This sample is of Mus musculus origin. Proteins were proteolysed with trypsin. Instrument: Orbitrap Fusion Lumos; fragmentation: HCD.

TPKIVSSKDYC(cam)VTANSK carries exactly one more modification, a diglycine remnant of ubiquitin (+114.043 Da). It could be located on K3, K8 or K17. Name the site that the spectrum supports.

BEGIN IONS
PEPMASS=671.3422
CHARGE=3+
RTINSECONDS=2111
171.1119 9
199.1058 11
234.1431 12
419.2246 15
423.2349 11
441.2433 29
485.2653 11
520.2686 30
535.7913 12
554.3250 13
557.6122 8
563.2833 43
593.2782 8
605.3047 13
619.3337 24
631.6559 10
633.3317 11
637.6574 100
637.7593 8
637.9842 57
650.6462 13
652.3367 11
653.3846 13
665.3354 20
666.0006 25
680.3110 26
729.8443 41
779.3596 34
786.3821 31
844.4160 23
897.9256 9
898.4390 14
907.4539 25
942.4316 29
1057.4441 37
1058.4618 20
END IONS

With the modification at K3, the peptide reads TPK(gg)IVSSKDYC(cam)VTANSK. Looking at b(3)+ at 441.2433, y(13)++ at 729.8443 and y(14)++ at 786.3821, the match is with K3, not with K8. For y(13)++ at 729.8443, y(7)+ at 779.3596 and y(9)+ at 1057.4441, K3 gives a match and placement on K17 gives none.

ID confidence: high
Peaks accounted for: 171.1119 is a(2)+, 199.1058 is b(2)+, 234.1431 is y(2)+, 419.2246 is y(4)+, 423.2349 is b(3)-H2O+, 441.2433 is b(3)+, 520.2686 is y(5)+, 535.7913 is b(9)++, 554.3250 is b(4)+, 593.2782 is y(10)++, 605.3047 is y(15)+++, 619.3337 is y(6)+, 637.6574 is y(16)+++, 653.3846 is b(5)+, 665.3354 is p-H2O+++, 680.3110 is y(12)++, 729.8443 is y(13)++, 779.3596 is y(7)+, 786.3821 is y(14)++, 898.4390 is y(15)-H2O++, 907.4539 is y(15)++, 942.4316 is y(8)+, 1057.4441 is y(9)+